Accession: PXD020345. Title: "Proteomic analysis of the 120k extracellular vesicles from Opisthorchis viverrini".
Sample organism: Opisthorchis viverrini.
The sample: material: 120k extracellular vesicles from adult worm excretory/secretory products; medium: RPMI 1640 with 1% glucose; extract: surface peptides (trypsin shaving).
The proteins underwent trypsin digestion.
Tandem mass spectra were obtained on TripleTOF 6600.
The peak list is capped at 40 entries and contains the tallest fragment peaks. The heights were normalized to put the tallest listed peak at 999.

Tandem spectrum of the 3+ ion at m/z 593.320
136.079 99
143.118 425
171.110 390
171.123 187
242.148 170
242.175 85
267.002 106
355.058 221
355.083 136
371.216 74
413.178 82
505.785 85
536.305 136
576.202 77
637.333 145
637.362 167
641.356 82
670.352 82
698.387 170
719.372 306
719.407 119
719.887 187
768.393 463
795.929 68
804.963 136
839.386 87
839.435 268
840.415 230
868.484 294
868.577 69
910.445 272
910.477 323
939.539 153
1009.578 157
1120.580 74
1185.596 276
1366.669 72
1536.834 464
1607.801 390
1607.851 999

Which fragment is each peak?
143.118 is a2, 171.110 is b2, 242.148 is b3, 505.785 is b11²⁺, 536.305 is y4, 637.362 is y5, 641.356 is b7, 719.372 is y13²⁺, 768.393 is y6, 795.929 is y15-NH3²⁺, 839.435 is y7, 868.484 is b9, 910.477 is y8, 939.539 is b10, 1120.580 is y10-NH3, 1536.834 is y14, 1607.851 is y15

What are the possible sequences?
AVAVGDKQVAAMTFLEK [0.99]

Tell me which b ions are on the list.
b2, b3, b7, b9, b10 and b11.

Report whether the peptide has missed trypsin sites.
Missed after K7; count 1.